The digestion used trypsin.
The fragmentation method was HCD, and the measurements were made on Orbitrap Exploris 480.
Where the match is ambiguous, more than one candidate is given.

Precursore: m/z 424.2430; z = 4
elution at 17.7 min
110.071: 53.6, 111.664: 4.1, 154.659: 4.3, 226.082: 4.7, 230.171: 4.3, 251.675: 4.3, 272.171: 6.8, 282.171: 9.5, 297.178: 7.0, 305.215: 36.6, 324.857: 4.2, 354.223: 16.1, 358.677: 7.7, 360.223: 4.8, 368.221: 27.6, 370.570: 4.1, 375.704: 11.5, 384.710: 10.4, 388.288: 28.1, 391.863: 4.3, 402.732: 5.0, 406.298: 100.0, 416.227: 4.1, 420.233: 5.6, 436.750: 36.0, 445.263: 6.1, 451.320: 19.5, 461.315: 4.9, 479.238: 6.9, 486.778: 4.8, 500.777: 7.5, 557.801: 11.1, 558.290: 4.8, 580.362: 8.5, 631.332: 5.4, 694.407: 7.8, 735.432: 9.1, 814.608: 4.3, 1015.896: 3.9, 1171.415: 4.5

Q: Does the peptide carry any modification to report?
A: Affirmative: a TMTpro tag on the N-terminus and a TMTpro tag on K8.

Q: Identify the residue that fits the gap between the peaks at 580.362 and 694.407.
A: Delta = 114.045; match: asparagine (N) (residue mass 114.043).

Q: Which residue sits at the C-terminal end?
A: The residue is lysine (K).

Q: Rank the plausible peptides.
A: (+304.21)-RHHHQNEK(+304.21) (very strong)

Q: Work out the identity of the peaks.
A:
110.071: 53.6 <imm. H>, 111.664: 4.1 <?>, 154.659: 4.3 <?>, 226.082: 4.7 <?>, 230.171: 4.3 <?>, 251.675: 4.3 <?>, 272.171: 6.8 <?>, 282.171: 9.5 <y2-NH3++>, 297.178: 7.0 <?>, 305.215: 36.6 <whole tag>, 324.857: 4.2 <?>, 354.223: 16.1 <?>, 358.677: 7.7 <?>, 360.223: 4.8 <?>, 368.221: 27.6 <b3++>, 370.570: 4.1 <?>, 375.704: 11.5 <?>, 384.710: 10.4 <?>, 388.288: 28.1 <?>, 391.863: 4.3 <?>, 402.732: 5.0 <y4-H2O++>, 406.298: 100.0 <?>, 416.227: 4.1 <?>, 420.233: 5.6 <?>, 436.750: 36.0 <b4++>, 445.263: 6.1 <?>, 451.320: 19.5 <y1+>, 461.315: 4.9 <b1+>, 479.238: 6.9 <?>, 486.778: 4.8 <?>, 500.777: 7.5 <b5++>, 557.801: 11.1 <b6++>, 558.290: 4.8 <?>, 580.362: 8.5 <y2+>, 631.332: 5.4 <?>, 694.407: 7.8 <y3+>, 735.432: 9.1 <b3+>, 814.608: 4.3 <?>, 1015.896: 3.9 <?>, 1171.415: 4.5 <?>

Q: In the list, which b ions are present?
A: b1, b3, b4, b5 and b6.

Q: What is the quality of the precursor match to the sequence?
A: Since the calculated m/z is 424.2427, the error works out to +0.7 ppm.

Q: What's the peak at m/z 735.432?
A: Identity of m/z 735.432: b3+ - the first 3 residues (RHH), charge 1+.